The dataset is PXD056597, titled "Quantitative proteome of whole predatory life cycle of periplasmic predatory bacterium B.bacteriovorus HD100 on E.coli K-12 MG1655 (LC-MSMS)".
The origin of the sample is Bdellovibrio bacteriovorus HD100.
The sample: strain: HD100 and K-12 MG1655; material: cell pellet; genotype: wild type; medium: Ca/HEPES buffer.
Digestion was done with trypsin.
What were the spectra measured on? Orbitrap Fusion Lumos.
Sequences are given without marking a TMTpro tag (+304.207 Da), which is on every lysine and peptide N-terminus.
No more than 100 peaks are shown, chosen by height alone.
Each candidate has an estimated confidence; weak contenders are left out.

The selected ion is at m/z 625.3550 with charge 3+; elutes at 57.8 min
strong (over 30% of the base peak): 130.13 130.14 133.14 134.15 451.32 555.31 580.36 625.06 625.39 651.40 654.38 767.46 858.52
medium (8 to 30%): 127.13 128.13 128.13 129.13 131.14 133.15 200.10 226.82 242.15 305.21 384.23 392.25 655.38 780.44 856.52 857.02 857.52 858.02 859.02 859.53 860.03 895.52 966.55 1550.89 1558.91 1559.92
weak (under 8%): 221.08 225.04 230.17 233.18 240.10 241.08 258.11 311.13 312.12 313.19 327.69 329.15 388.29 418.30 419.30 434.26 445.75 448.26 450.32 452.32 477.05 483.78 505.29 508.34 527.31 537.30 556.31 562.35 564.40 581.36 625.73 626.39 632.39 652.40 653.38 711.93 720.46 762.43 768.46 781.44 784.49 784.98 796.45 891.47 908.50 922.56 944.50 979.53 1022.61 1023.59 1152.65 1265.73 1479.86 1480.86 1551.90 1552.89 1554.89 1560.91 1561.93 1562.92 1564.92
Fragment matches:
  127.13 reporter
  128.13 reporter
  128.13 reporter
  129.13 reporter
  130.13 reporter
  130.14 reporter
  131.14 reporter
  133.14 reporter
  133.15 reporter
  134.15 reporter
  200.10 QA internal
  240.10 QE-H2O internal
  242.15 LQ internal
  258.11 QE internal
  305.21 tag ion
  311.13 AQE-H2O internal
  313.19 LQA internal
  329.15 AQE internal
  392.25 b1
  445.75 y5-H2O++
  451.32 y1
  452.32 y1 isotope
  527.31 a2
  537.30 b2-H2O
  555.31 b2
  556.31 b2 isotope
  562.35 y2-H2O
  580.36 y2
  581.36 y2 isotope
  651.40 y3
  652.40 y3 isotope
  654.38 b3
  655.38 b3 isotope
  762.43 y4-H2O
  767.46 b4
  768.46 b4 isotope
  780.44 y4
  781.44 y4 isotope
  891.47 y5-NH3
  895.52 b5
  908.50 y5
  966.55 b6
  979.53 y6
Candidates:
1. SYVLQAQEAEK | 0.99
PTMs: only the fixed ones
Calculated mass: 1873.0442 Da
Precursor mass error: -0.6 ppm
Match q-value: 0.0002
From protein: RNA polymerase sigma factor SigA (rpoD, Q6MR57)
Residues: 328-338
Species: Bdellovibrio bacteriovorus